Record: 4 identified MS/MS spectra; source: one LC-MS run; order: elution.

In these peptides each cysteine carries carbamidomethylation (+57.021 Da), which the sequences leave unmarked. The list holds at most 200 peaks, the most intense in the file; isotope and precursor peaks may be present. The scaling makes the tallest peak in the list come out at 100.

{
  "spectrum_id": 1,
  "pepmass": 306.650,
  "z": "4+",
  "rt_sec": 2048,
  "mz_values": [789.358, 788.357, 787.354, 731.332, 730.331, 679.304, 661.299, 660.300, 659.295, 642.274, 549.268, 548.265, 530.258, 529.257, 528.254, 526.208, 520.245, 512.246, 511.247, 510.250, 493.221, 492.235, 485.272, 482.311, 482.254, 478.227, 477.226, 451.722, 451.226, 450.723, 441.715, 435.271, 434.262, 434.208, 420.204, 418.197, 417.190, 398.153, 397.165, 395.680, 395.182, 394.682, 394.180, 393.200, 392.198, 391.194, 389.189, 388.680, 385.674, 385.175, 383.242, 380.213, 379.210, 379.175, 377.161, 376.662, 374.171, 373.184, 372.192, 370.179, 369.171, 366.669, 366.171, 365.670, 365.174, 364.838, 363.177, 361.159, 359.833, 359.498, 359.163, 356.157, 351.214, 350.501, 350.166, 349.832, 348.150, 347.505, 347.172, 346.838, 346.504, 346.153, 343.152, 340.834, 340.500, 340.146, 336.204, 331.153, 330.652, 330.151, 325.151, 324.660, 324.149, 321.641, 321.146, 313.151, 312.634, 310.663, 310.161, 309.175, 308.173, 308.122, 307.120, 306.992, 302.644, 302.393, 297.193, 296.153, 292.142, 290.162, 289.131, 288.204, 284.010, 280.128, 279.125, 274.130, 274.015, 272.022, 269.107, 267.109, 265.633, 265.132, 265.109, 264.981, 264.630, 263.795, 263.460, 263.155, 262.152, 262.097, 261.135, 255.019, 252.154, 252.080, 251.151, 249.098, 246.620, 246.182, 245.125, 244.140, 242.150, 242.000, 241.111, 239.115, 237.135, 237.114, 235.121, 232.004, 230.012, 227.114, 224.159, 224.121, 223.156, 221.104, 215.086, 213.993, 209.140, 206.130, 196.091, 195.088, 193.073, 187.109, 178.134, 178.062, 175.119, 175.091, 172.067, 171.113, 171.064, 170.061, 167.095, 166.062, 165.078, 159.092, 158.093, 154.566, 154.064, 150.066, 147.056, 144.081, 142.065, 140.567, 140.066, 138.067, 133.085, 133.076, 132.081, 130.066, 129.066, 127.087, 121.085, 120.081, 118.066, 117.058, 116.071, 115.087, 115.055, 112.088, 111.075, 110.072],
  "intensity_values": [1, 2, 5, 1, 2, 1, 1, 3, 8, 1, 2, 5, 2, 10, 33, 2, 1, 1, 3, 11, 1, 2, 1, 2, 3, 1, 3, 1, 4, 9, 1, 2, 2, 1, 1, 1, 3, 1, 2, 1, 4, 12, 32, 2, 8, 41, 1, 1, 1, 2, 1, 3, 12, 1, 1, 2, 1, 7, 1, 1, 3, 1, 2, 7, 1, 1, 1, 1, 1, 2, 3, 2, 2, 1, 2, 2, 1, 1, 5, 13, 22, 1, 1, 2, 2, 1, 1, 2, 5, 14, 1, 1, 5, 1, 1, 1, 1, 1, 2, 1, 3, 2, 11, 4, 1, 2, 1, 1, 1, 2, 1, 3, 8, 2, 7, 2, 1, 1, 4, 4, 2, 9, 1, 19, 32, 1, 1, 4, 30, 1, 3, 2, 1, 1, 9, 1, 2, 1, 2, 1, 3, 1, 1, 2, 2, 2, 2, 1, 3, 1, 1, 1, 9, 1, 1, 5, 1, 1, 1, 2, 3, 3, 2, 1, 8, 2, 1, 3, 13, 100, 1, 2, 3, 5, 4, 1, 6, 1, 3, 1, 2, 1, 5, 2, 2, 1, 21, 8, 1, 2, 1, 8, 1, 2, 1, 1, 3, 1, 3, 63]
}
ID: WHLGAMHESR, 0.99
PTMs: none; Molecular formula: C53H78N18O14S; Calculated mass: 1222.5666 Da; From protein: von Willebrand factor C and EGF domain-containing protein (VWCE, Q96DN2); Order not shown by the fragments: none
Peak assignments: imm. H at 110.072, imm. H 13C at 111.075, imm. R-NH3 at 112.088, internal GA at 129.066, y1-NH3 at 158.093, imm. W at 159.092, internal LG at 171.113, y1 at 175.119, internal HL-CO at 223.156, internal HL-CO 13C at 224.159, internal HE-CO at 239.115, internal MH-CO at 241.111, internal LGA at 242.150, y2-H2O at 244.140, y2-NH3 at 245.125, internal HE-H2O at 249.098, internal HL at 251.151, internal HL 13C at 252.154, y2 at 262.152, y2 13C at 263.155, y4(2+) at 264.630, y4(2+) 13C at 265.132, y4(2+) 13C2 at 265.633, internal HE at 267.109, internal MH at 269.107, a2 at 296.153, parent-NH3(4+) at 302.393, parent-NH3(4+) 13C at 302.644, internal HLG at 308.173, internal HLG 13C at 309.175, y5-H2O(2+) at 321.146, y5-NH3(2+) at 321.641, b2 at 324.149, b2 13C at 325.151, y5(2+) at 330.151, y5(2+) 13C at 330.652, y5(2+) 13C2 at 331.153, internal AMH at 340.146, y9(3+) at 346.504, y9(3+) 13C at 346.838, y9(3+) 13C2 at 347.172, y9(3+) 13C3 at 347.505, y6(2+) at 365.670, y6(2+) 13C at 366.171, y3-H2O at 373.184, y3-NH3 at 374.171, internal HLGA at 379.210, internal HLGA 13C at 380.213, y7-H2O(2+) at 385.175, y7-H2O(2+) 13C at 385.674, y3 at 391.194, y3 13C at 392.198, y3 13C2 at 393.200, y7(2+) at 394.180, y7(2+) 13C at 394.682, y7(2+) 13C2 at 395.182, y7(2+) 13C3 at 395.680, internal GAMH at 397.165, internal MHE at 398.153, y8-H2O(2+) at 441.715, y8(2+) at 450.723, y8(2+) 13C at 451.226, y4 at 528.254, y4 13C at 529.257, y4 13C2 at 530.258, y5-NH3 at 642.274, y5 at 659.295, y5 13C at 660.300, y5 13C2 at 661.299, y6 at 730.331, y6 13C at 731.332, y7 at 787.354, y7 13C at 788.357, y7 13C2 at 789.358

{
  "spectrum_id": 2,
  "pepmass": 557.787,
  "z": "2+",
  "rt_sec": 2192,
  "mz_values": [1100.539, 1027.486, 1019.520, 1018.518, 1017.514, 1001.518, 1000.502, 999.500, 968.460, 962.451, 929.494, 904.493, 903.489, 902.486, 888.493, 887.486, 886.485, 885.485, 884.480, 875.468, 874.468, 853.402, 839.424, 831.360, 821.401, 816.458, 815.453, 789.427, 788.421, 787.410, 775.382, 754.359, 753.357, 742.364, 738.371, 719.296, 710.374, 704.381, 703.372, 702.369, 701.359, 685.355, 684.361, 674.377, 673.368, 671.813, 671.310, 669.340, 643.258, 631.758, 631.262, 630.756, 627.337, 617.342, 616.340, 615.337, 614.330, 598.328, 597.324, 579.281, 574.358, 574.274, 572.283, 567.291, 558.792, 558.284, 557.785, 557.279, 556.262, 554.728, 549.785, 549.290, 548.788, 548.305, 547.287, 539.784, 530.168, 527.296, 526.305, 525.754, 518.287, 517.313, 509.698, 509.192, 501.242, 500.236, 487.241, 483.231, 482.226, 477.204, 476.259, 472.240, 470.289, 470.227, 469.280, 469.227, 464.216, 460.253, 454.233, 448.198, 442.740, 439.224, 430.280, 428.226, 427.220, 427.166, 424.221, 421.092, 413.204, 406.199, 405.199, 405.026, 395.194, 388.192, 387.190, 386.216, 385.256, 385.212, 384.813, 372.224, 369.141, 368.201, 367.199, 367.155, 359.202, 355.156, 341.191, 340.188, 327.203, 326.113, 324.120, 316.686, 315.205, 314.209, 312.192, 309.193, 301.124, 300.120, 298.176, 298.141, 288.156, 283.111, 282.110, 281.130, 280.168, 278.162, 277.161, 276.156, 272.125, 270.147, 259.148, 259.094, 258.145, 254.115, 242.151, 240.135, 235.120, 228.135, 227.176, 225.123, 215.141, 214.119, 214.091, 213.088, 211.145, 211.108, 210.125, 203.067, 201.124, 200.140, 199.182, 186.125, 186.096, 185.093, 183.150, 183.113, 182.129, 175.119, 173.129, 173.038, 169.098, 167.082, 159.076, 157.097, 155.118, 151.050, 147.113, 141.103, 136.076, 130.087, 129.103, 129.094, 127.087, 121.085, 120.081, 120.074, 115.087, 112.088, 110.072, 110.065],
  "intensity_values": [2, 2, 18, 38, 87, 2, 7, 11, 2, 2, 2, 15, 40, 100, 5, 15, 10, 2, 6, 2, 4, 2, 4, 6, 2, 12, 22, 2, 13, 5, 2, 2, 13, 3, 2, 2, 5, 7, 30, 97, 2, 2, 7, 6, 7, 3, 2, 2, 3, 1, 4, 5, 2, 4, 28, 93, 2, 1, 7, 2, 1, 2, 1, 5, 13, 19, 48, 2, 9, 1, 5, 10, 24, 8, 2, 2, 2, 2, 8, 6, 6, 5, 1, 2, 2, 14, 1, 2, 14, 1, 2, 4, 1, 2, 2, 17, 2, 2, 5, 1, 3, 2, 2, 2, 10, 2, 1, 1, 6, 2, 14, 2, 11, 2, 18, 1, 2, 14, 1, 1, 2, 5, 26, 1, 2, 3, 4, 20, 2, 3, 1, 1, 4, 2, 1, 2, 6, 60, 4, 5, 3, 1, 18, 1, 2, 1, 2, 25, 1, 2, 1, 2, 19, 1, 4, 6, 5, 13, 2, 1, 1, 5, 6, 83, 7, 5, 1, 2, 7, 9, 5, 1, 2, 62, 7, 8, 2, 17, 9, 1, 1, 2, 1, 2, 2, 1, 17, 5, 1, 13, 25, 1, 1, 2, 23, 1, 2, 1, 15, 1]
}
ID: PDSLSPLEEK, 0.99
PTMs: none; Molecular formula: C48H79N11O19; Calculated mass: 1113.5554 Da; From protein: von Willebrand factor C and EGF domain-containing protein (VWCE, Q96DN2); Order not shown by the fragments: none
Peak assignments: y1-H2O at 129.103, y1-NH3 at 130.087, y1 at 147.113, internal SL-CO at 173.129, internal SL-H2O at 183.113, internal PL-CO at 183.150, a2 at 185.093, a2 13C at 186.096, internal SL at 201.124, internal DS at 203.067, internal PL at 211.145, b2 at 213.088, b2 13C at 214.091, y2-H2O at 258.145, internal EE at 259.094, y2-H2O 13C at 259.148, internal SLS-H2O at 270.147, a3 at 272.125, y2 at 276.156, y2 13C at 277.161, internal LSP-H2O at 280.168, b3-H2O at 282.110, b3-H2O 13C at 283.111, internal SLS at 288.156, internal LSP at 298.176, b3 at 300.120, b3 13C at 301.124, internal PLE at 340.188, internal PLE 13C at 341.191, a4 at 385.212, a4 13C at 386.216, y3-H2O at 387.190, y3-H2O 13C at 388.192, b4-H2O at 395.194, y3 at 405.199, y3 13C at 406.199, b4 at 413.204, internal SPLE at 427.220, internal SPLE 13C at 428.226, y8-H2O(2+) at 442.740, a5 at 472.240, b5-H2O at 482.226, b5-H2O 13C at 483.231, b5 at 500.236, b5 13C at 501.242, y4 at 518.287, parent(2+) at 557.785, parent(2+) 13C at 558.284, b6-H2O at 579.281, y5-H2O at 597.324, y5-H2O 13C at 598.328, y5 at 615.337, y5 13C at 616.340, y5 13C2 at 617.342, y6-H2O at 684.361, y6 at 702.369, y6 13C at 703.372, y6 13C2 at 704.381, b7 at 710.374, y7 at 815.453, y7 13C at 816.458, b8-H2O at 821.401, b8 at 839.424, y8-H2O at 884.480, y8-H2O 13C at 885.485, y8 at 902.486, y8 13C at 903.489, y8 13C2 at 904.493, b9 at 968.460, y9-H2O at 999.500, y9-H2O 13C at 1000.502, y9 at 1017.514, y9 13C at 1018.518, y9 13C2 at 1019.520

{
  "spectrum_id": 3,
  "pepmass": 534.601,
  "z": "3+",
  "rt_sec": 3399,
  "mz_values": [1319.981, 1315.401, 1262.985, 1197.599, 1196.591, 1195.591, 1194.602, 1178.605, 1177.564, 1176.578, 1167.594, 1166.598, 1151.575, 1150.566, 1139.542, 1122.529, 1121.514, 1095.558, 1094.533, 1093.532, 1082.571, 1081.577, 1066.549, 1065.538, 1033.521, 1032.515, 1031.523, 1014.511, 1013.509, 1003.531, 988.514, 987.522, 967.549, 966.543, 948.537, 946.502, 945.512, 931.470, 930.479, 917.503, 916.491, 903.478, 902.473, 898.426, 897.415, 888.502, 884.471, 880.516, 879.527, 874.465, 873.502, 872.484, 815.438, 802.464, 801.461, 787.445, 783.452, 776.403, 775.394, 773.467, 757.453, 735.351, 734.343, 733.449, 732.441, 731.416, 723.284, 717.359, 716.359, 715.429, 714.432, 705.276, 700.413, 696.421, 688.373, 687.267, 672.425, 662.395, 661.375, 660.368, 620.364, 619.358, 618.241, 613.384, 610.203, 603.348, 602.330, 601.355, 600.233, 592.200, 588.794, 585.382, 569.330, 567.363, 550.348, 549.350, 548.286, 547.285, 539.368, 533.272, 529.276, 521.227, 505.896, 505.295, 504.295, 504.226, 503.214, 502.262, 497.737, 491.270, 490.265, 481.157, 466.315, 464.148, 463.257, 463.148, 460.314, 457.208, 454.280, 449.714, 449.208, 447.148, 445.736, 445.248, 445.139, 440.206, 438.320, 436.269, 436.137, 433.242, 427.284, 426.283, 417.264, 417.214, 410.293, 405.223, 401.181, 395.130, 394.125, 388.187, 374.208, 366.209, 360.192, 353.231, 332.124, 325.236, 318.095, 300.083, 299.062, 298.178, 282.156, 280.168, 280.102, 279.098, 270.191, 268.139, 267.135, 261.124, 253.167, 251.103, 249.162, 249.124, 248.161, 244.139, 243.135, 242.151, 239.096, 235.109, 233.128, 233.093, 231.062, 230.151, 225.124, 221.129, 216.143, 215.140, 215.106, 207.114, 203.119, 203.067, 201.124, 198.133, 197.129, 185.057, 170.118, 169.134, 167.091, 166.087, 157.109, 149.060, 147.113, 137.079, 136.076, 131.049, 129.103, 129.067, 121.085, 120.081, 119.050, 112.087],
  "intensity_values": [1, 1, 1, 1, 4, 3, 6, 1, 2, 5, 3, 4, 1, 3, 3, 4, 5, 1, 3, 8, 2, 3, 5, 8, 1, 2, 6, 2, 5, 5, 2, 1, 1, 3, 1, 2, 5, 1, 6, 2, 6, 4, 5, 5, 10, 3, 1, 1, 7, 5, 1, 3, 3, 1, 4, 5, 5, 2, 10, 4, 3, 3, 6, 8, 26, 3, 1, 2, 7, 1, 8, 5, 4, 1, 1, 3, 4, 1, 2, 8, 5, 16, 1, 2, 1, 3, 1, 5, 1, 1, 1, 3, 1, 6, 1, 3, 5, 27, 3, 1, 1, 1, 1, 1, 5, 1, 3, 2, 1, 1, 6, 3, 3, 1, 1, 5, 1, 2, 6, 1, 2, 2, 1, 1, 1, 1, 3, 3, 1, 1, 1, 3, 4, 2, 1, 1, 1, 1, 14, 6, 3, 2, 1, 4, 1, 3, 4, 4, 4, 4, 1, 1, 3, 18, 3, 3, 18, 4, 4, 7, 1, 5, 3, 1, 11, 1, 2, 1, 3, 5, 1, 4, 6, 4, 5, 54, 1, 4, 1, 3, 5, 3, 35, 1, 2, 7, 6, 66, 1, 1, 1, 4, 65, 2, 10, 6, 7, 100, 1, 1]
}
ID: EIYDDSFIRPVTF, 0.99
PTMs: none; Molecular formula: C75H108N16O23; Calculated mass: 1600.7773 Da; From protein: UDP-glucose:glycoprotein glucosyltransferase 1 (UGGT1, Q9NYU2); Order not shown by the fragments: E1-I2, P10-V11
Peak assignments: imm. R-NH3 at 112.087, imm. F at 120.081, imm. F 13C at 121.085, imm. Y at 136.076, imm. Y 13C at 137.079, y1 at 166.087, y1 13C at 167.091, internal PV-CO at 169.134, internal DS-H2O at 185.057, internal PV at 197.129, internal PV 13C at 198.133, internal VT at 201.124, internal DS at 203.067, internal SF-CO at 207.114, a2 at 215.140, a2 13C at 216.143, b2-H2O at 225.124, internal DD at 231.062, internal SF at 235.109, b2 at 243.135, b2 13C at 244.139, y2-H2O at 249.124, internal YD-CO at 251.103, y2 at 267.135, y2 13C at 268.139, internal IR at 270.191, internal YD at 279.098, internal YD 13C at 280.102, internal PVT-H2O at 280.168, internal PVT at 298.178, internal DDS-H2O at 300.083, internal DDS at 318.095, internal RPV at 353.231, b3-H2O at 388.187, internal YDD at 394.125, internal YDD 13C at 395.130, internal FIR at 417.264, y4-H2O at 445.248, internal RPVT at 454.280, y4 at 463.257, internal IRPV at 466.315, internal YDDS at 481.157, b4-H2O at 503.214, internal SFIR at 504.295, internal SFIR 13C at 505.295, b4 at 521.227, y5-NH3 at 602.330, b5-H2O at 618.241, y5 at 619.358, y5 13C at 620.364, b6-H2O at 705.276, y6-H2O at 714.432, y6-H2O 13C at 715.429, b6 at 723.284, y6 at 732.441, y6 13C at 733.449, y8-H2O at 948.537, y8 at 966.543, y8 13C at 967.549, y9 at 1081.577, y9 13C at 1082.571, b9 at 1139.542, y10 at 1196.591, y10 13C at 1197.599

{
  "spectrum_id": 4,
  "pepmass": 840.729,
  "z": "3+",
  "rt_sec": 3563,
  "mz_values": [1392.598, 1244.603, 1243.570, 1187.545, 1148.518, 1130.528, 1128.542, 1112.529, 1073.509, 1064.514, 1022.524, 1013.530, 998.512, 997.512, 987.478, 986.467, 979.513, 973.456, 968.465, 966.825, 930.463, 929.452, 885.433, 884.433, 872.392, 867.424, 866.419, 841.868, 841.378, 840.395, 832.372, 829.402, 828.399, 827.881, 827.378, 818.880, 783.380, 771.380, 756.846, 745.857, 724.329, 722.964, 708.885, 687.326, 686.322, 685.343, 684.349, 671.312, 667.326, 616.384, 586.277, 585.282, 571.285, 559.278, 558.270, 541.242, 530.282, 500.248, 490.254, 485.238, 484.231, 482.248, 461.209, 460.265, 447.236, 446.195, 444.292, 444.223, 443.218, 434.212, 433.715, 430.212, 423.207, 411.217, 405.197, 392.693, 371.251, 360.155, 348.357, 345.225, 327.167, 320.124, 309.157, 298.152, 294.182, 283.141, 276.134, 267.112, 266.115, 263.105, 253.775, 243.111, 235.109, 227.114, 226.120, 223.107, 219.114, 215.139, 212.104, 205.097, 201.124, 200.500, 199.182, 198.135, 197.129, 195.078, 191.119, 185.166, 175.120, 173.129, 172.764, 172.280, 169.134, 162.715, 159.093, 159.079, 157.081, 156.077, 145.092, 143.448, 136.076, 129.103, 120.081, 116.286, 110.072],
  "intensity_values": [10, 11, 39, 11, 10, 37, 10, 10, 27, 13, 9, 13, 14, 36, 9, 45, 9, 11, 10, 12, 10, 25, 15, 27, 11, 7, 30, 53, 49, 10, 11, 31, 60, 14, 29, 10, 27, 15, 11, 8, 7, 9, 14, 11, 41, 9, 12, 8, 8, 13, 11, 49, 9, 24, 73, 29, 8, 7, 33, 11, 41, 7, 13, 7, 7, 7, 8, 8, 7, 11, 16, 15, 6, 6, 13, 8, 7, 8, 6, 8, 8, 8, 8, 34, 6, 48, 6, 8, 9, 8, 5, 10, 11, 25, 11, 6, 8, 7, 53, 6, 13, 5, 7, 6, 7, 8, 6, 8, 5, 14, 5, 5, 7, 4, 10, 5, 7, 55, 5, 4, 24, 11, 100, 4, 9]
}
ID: NPAFQPQTLMDFGSGTGSVTWAAH, 0.99
PTMs: none; Molecular formula: C112H162N30O35S; Calculated mass: 2519.1540 Da; From protein: Ribosome assembly protein METTL17, mitochondrial (METTL17, Q9H7H0); Order not shown by the fragments: N1-P2, P6-Q7
Peak assignments: imm. H at 110.072, imm. F at 120.081, y1 at 156.077, y1 13C at 157.081, imm. W at 159.093, internal VT-CO at 173.129, internal AF-CO at 191.119, b2-NH3 at 195.078, internal TL-H2O at 197.129, internal VT at 201.124, internal FG at 205.097, b2 at 212.104, internal TL at 215.139, internal AF at 219.114, internal QP at 226.120, y2 at 227.114, internal DF-CO at 235.109, internal DF at 263.105, b3-NH3 at 266.115, internal FQ at 276.134, b3 at 283.141, y3 at 298.152, internal PQT-H2O at 309.157, internal DFG at 320.124, internal PQT at 327.167, b4 at 430.212, internal PAFQ at 444.223, internal TLMD at 461.209, y4 at 484.231, y4 13C at 485.238, b5-NH3 at 541.242, b5 at 558.270, b5 13C at 559.278, y5 at 585.282, y6 at 684.349, internal PQTLMD at 686.322, internal PQTLMD 13C at 687.326, y7 at 771.380, b7 at 783.380, y16(2+) at 818.880, y8 at 828.399, y8 13C at 829.402, b8-H2O at 866.419, b8-H2O 13C at 867.424, b8 at 884.433, b8 13C at 885.433, y9 at 929.452, y9 13C at 930.463, y10-H2O at 968.465, y19-NH3(2+) at 973.456, b9-H2O at 979.513, y10 at 986.467, y10 13C at 987.478, b9 at 997.512, b9 13C at 998.512, y11 at 1073.509, y12-H2O at 1112.529, b10 at 1128.542, y12 at 1130.528, b11 at 1243.570

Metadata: Material from Homo sapiens was analysed. Acquired with HCD fragmentation.